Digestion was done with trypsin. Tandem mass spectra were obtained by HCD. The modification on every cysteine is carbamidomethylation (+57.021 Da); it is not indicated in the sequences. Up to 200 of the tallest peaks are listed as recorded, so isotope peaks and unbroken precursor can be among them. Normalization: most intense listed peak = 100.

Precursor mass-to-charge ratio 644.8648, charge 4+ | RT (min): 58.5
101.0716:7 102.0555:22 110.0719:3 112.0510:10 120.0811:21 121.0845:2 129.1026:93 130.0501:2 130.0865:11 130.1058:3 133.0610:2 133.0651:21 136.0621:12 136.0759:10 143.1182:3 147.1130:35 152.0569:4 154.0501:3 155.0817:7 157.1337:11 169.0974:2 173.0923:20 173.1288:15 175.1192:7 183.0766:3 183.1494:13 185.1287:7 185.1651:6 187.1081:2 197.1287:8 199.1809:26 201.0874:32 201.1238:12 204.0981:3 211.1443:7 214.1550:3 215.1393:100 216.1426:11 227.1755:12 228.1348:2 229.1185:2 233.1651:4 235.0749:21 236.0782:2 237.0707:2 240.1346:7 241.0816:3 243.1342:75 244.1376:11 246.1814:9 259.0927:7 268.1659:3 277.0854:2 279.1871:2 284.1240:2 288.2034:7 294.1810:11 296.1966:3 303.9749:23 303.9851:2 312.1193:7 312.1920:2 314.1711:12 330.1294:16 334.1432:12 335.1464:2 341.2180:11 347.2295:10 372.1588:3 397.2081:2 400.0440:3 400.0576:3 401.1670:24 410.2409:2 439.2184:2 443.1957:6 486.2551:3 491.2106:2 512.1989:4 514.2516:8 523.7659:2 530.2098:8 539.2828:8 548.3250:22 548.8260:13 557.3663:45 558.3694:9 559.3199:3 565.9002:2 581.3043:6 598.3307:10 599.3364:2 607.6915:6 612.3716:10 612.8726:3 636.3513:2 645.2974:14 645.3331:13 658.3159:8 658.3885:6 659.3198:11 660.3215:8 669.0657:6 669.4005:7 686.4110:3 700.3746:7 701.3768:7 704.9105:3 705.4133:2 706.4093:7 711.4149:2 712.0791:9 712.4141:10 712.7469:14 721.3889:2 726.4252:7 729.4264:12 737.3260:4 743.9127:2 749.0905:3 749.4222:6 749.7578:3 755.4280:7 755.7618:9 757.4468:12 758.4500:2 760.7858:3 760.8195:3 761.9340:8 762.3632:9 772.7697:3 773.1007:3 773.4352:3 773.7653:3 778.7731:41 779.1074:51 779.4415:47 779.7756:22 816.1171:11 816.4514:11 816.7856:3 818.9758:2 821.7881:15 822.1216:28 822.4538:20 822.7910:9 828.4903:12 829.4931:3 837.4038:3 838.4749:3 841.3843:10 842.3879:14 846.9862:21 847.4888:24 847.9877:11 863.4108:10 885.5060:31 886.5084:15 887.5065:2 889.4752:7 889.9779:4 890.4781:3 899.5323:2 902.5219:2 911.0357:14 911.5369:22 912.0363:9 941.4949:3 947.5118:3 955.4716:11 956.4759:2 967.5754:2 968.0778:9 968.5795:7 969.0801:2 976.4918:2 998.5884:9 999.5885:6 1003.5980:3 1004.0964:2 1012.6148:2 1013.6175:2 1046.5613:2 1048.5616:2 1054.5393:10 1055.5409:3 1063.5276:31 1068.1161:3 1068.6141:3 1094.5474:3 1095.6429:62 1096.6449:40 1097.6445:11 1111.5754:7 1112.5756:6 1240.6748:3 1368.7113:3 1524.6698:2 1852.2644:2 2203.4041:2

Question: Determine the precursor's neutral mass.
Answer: That works out to 2575.430 Da: (m/z − 1.00728) × 4.

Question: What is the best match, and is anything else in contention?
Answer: {"IEAEEAIKGLNGQKPLGAAEPITVK": "99%"}

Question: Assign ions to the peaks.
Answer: 147.1130 is y1, 246.1814 is y2, 347.2295 is y3, 557.3663 is y5, 279.1871 is y5 2+, 686.4110 is y6, 757.4468 is y7, 828.4903 is y8, 885.5060 is y9, 998.5884 is y10, 1095.6429 is y11, 548.3250 is y11 2+, 612.3716 is y12 2+, 704.9105 is y14 2+, 761.9340 is y15 2+, 846.9862 is y17 2+, 911.0357 is y18 2+, 607.6915 is y18 3+, 967.5754 is y19 2+, 669.0657 is y20 3+, 712.0791 is y21 3+, 778.7731 is y23 3+, 821.7881 is y24 3+, 243.1342 is b2, 314.1711 is b3, 941.4949 is b9, 129.1026 is y1-H2O, 130.0865 is y1-NH3, 838.4749 is y17-NH3 2+, 902.5219 is y18-NH3 2+, 215.1393 is a2, 268.1659 is int PLG, 294.1810 is int PIT-H2O, 312.1193 is int EAE-H2O, 312.1920 is int PIT, 330.1294 is int EAE, 401.1670 is int AEEA, 410.2409 is int PLGAA, 539.2828 is int PLGAAE, 101.0716 is Imm-Q, 102.0555 is Imm-E, 130.1058 is y1-H2O iso1, 216.1426 is a2 iso1, 244.1376 is b2 iso1, 548.8260 is y11 2+ iso1, 558.3694 is y5 iso1, 612.8726 is y12 2+ iso1, 669.4005 is y20 3+ iso1, 705.4133 is y14 2+ iso1, 712.4141 is y21 3+ iso1, 712.7469 is y21 3+ iso2, 758.4500 is y7 iso1, 779.1074 is y23 3+ iso1, 779.4415 is y23 3+ iso2, 779.7756 is y23 3+ iso3, 822.1216 is y24 3+ iso1, 822.4538 is y24 3+ iso2, 822.7910 is y24 3+ iso3, 829.4931 is y8 iso1, 847.4888 is y17 2+ iso1, 847.9877 is y17 2+ iso2, 886.5084 is y9 iso1, 887.5065 is y9 iso2, 911.5369 is y18 2+ iso1, 912.0363 is y18 2+ iso2, 999.5885 is y10 iso1, 1096.6449 is y11 iso1, 1097.6445 is y11 iso2

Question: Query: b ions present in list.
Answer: b2, b3 and b9.

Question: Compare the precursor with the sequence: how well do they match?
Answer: Error in ppm: +3.1 (calculated m/z 644.8628).